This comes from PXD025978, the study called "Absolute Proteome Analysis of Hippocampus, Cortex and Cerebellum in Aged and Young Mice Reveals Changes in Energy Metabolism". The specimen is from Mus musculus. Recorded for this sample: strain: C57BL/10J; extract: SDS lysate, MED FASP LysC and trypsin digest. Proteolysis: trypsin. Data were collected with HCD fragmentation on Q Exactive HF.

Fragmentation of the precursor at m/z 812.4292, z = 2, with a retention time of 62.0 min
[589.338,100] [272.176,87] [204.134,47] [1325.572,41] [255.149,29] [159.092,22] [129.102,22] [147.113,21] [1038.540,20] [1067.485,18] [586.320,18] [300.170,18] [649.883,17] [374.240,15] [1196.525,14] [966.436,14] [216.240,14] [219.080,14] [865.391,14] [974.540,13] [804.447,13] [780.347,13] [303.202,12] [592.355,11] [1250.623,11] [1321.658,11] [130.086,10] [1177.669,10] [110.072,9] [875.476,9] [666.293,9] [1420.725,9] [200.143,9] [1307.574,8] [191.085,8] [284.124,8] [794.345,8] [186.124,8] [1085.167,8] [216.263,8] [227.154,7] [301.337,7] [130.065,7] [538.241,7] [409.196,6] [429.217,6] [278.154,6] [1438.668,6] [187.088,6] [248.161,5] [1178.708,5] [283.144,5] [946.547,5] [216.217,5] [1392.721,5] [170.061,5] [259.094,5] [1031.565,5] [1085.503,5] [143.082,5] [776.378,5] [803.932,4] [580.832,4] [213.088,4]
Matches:
- SMIDPPRAAVPDAVGK | 90%
PTMs: none; Calculated monoisotopic mass: 1622.8450 Da; Error: -0.7 ppm; Matched intensity: 41%; Bond coverage: 7 of 15; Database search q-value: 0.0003; Measured neutral mass: 1622.844 Da; Order not shown by the fragments: S1-M2, I3-D4, P5-V10, P11-D12
Annotation:
129.10,y1-H2O
130.09,y1-NH3
147.11,y1
186.12,y2-H2O
191.09,a2
204.13,y2
219.08,b2
284.12,int. PDA
303.20,y3
374.24,y4
586.32,y6
589.34,y12 2+
592.36,int. PPRAAV
1038.54,b10
1177.67,y12
1250.62,b12
1321.66,b13
1392.72,a14
1420.73,b14